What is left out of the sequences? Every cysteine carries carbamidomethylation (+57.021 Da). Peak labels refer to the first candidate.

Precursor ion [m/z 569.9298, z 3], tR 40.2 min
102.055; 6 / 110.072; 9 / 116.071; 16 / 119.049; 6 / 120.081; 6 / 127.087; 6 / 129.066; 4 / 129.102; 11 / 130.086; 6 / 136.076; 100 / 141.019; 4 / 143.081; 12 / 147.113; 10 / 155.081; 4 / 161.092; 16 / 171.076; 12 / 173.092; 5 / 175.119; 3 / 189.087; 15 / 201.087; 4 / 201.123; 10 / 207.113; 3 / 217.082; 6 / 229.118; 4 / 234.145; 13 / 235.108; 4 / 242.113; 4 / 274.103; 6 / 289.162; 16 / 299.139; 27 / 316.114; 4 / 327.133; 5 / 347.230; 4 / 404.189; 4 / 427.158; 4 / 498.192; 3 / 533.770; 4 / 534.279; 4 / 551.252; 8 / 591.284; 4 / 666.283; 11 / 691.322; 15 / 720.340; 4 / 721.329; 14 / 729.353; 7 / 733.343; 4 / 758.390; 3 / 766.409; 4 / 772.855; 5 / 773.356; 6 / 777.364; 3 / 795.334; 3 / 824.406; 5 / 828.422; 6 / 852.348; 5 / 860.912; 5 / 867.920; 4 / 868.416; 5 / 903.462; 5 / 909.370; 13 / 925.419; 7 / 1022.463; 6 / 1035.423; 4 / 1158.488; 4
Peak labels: [(102.055, "Imm-E"), (110.072, "Imm-H"), (129.102, "y1-H2O+"), (130.086, "y1-NH3+"), (136.076, "Imm-Y"), (147.113, "y1+"), (234.145, "y2+"), (299.139, "a2+"), (316.114, "AED internal"), (327.133, "b2+"), (347.230, "y3+"), (533.770, "y8++"), (591.284, "y9++"), (691.322, "y11++"), (766.409, "y6+"), (772.855, "y12++"), (773.356, "y12++ isotope"), (903.462, "y7+")]
Best hit: YYAEDYHQQYLSK [99%]
PTMs: none
Elemental formula: C79H106N18O25
Share of listed intensity explained: 44%
Cleavages seen: 9 of 12
Taxon: Homo sapiens
Order not shown by the fragments: A3-E4, Q8-Y10

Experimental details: The sample derives from Homo sapiens. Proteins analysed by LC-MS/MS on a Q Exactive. Conditions of this sample: method: Q Exactive, LC-MS/MS. Fragmented using HCD.